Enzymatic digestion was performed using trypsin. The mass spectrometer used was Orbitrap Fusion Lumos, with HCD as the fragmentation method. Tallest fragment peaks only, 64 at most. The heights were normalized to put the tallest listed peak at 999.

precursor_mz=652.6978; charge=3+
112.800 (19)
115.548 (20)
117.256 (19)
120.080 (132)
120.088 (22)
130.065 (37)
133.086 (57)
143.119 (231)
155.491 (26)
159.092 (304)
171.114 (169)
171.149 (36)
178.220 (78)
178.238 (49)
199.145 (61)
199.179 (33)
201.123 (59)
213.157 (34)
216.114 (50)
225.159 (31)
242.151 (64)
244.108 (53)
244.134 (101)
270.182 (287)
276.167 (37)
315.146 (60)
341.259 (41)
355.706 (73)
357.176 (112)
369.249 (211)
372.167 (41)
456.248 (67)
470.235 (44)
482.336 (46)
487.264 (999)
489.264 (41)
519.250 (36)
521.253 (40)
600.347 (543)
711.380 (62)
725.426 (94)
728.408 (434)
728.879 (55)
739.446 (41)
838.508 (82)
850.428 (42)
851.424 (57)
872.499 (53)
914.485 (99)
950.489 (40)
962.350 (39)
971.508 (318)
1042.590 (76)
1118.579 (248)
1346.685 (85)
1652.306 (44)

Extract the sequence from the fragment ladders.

For the precursor at m/z 652.6978 in charge state 3+, the neutral mass is 1955.072 Da.

y ladder, read from the C-terminal end, beginning with water plus a proton (19.018):
y2 276.167: +257.149 = a gap that could be E + K, or R + T
y4 487.264: +211.097 = a gap that could be N + P
y5 600.347: +113.083 = L/I
y6 728.408: +128.061 = Q
y7 914.485: +186.077 = W
y8 971.508: +57.023 = G
y9 1118.579: +147.071 = F
y11 1346.685: +228.106 = a gap that could be D + L/I, or E + V, or M + P
Between the last y ion and the whole peptide (MH+): 609.39 = a gap, not read here

b ladder from the N-terminus, baseline proton = 1.007:
b2 171.114: +170.107 = a gap that could be A + V, or G + L/I
b3 270.182: +99.068 = V
b4 369.249: +99.067 = V
b5 482.336: +113.087 = L/I
b7 725.426: +243.090 = a gap that could be D + Q, or E + N, or G + W
b8 838.508: +113.082 = L/I
b10 1042.590: +204.082 = a gap that could be F + G

The complement of y 1346.685 lies 128.07 from b 482.336: Q
The complement of y 1346.685 lies 115.02 from b 725.426: D

So far the sequence reads {170.107}VVLQDLFGWQL{211.097}{257.149}, with masses in place of the unread parts. Any L could be I.

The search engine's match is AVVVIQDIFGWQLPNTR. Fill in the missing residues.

170.107: AV, 170.106 by calculation
211.097: PN, 211.096 by calculation
257.149: TR, 257.149 by calculation
Peptide mass: 1955.063 Da (calculated).

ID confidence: 99%
Fragment assignments: 276.167 y2 +TR, 487.264 y4 +PN, 244.134 y4++, 600.347 y5 +L, 728.408 y6 +Q, 914.485 y7 +W, 971.508 y8 +G, 1118.579 y9 +F, 1346.685 y11 +DI, 171.114 b2 +AV, 270.182 b3 +V, 369.249 b4 +V, 482.336 b5 +I, 725.426 b7 +QD, 838.508 b8 +I, 1042.590 b10 +FG, 470.235 y4-NH3, 711.380 y6-NH3, 355.706 y6-H2O++, 728.879 y12-H2O++, 143.119 a2, 171.149 internal VV-CO, 199.145 internal VV, 216.114 internal GW-CO, 242.151 internal IQ, 244.108 internal GW, 315.146 internal WQ, 357.176 internal IQD, 372.167 internal GWQ, 456.248 internal VIQD, 120.080 Imm-F, 159.092 Imm-W